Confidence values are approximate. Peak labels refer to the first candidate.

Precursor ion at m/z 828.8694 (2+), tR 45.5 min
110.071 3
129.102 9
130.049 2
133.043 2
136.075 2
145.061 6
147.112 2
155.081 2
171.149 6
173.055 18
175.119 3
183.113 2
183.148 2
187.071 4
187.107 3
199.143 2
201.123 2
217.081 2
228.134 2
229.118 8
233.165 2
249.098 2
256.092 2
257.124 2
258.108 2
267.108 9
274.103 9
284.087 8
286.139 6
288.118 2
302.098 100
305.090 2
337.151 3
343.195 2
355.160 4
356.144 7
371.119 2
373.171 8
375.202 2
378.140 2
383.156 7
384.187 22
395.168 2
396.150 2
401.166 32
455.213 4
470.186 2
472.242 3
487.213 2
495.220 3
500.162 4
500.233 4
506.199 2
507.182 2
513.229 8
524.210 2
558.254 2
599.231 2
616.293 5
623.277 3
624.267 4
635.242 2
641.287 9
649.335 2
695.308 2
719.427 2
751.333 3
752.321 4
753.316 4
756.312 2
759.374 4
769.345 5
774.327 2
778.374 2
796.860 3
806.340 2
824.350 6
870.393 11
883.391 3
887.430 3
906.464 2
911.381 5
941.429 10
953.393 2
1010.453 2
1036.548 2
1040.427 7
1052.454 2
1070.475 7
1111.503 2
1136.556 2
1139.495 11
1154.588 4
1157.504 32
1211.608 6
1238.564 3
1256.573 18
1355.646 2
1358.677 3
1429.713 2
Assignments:
384.187 y3
513.229 y4
641.287 y5
769.345 y6
870.393 y7
941.429 y8
1070.475 y9
1157.504 y10
1256.573 y11
1355.646 y12
173.055 b2
302.098 b3
401.166 b4
500.233 b5
229.118 y2-H2O
495.220 y4-H2O
623.277 y5-H2O
624.267 y5-NH3
751.333 y6-H2O
752.321 y6-NH3
1052.454 y9-H2O
1139.495 y10-H2O
1238.564 y11-H2O
284.087 b3-H2O
383.156 b4-H2O
145.061 a2
274.103 a3
373.171 a4
472.242 a5
171.149 int VV-CO
187.071 int GE
187.107 int VS
199.143 int VV
217.081 int SE
257.124 int QQ
258.108 int QQ(+0.98)
267.108 int Q(+0.98)H
286.139 int GEV
288.118 int SEA
378.140 int Q(+0.98)HE-H2O
395.168 int QQ(+0.98)H
396.150 int Q(+0.98)HE
487.213 int TQQQ(+0.98)
524.210 int QQ(+0.98)HE
110.071 H immonium
Putative peptide: DGEVVSEATQQQ(+0.98)HEV (98%)
Mods: deamidation on Q12
Chemical formula: C67H105N19O30
Error: -1.9 ppm
Backbone bonds with an ion: 11 of 14
Source protein: Desmin (DES, P17661)
Protein positions: 455-469
Neutral mass: 1655.724 Da
Stretches of unproven order: D1-G2, H13-V15

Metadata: Sample from Homo sapiens. Sample conditions: clinical group: histologically normal; time: adult; material: gallbladder; extract: basic reversed-phase peptide fractionation; method: basic reversed-phase fractionation, LTQ Orbitrap Elite; fraction: 09. Fragmentation used: HCD.